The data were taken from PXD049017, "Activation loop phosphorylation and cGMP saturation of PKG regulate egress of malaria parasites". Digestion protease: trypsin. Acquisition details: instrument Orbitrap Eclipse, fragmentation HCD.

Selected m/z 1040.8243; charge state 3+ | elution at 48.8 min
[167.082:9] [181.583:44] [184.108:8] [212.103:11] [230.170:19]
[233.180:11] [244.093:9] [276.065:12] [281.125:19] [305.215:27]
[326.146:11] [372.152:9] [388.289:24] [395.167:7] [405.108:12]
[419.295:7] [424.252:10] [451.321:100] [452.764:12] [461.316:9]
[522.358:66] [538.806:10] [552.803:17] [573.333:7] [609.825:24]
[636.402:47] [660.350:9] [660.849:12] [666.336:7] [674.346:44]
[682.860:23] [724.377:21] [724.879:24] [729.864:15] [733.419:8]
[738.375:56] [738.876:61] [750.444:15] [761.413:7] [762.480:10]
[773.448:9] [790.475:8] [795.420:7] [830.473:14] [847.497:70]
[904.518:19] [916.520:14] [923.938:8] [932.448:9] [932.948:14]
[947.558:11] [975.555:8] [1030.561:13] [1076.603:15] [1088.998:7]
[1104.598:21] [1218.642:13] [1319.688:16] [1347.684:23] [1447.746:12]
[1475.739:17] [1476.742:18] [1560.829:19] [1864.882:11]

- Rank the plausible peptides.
    [TMTpro]-RETVNAENEQIC[Carbamidomethyl]DENS[Phospho]PNNAK[TMTpro], high

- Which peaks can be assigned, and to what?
  - y1, 451.321
- y5, 847.497
- y2, 522.358
- b10(2+) 13C, 738.876
- b10(2+), 738.375
- y3, 636.402
- b9(2+), 674.346
- whole tag, 305.215
- b8(2+), 609.825
- b9, 1347.684
- b7, 1104.598
- b5, 904.518
- b10 13C, 1476.742
- b7(2+), 552.803
- b10, 1475.739
- a9, 1319.688
- b10-17(2+), 729.864
- y4, 750.444
- a7, 1076.603
- b13(2+) 13C, 932.948
- y6-98, 916.520
- y5-17, 830.473
- y7-98, 1030.561
- b8, 1218.642
- b5(2+), 452.764
- C[Carbamidomethyl]DE internal, 405.108
- C[Carbamidomethyl]D internal, 276.065
- a10, 1447.746
- PN internal, 212.103
- a6, 947.558
- PNN internal, 326.146
- y5(2+), 424.252
- a4, 762.480
- EN internal, 244.093
- b4-17, 773.448
- b13(2+), 932.448
- NEQ internal, 372.152
- b1, 461.316
- y4-17, 733.419
- b4, 790.475
- b13-17(2+), 923.938
- PN-28 internal, 184.108
- b6, 975.555
- b2-17, 573.333